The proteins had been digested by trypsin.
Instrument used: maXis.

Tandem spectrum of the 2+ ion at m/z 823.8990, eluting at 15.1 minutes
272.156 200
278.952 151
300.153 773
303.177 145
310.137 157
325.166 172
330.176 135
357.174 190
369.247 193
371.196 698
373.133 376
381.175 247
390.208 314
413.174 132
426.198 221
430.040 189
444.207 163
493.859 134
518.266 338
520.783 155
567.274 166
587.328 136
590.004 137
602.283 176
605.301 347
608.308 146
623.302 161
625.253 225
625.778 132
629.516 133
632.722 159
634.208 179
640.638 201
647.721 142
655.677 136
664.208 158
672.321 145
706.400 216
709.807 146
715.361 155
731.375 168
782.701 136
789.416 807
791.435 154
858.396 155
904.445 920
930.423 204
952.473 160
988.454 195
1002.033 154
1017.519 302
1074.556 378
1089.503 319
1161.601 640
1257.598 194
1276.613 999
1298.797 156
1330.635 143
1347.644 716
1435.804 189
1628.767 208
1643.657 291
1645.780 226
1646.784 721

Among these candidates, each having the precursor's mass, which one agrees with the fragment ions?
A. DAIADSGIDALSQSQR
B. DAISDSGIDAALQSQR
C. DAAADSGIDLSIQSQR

Chosen: A (DAIADSGIDALSQSQR). Number of matched b and y ions: 15 for A, 6 for B and 4 for C.

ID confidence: 99%
Assigned peaks:
| m/z | ion |
|---|---|
| 303.177 | y2 |
| 390.208 | y3 |
| 518.266 | y4 |
| 605.301 | y5 |
| 789.416 | y7 |
| 904.445 | y8 |
| 1017.519 | y9 |
| 1074.556 | y10 |
| 1161.601 | y11 |
| 1276.613 | y12 |
| 1347.644 | y13 |
| 300.153 | b3 |
| 371.196 | b4 |
| 858.396 | b9 |
| 1257.598 | b13 |
| 444.207 | y8-17^2+ |
| 1330.635 | y13-17 |
| 272.156 | a3 |
| 357.174 | int GIDA |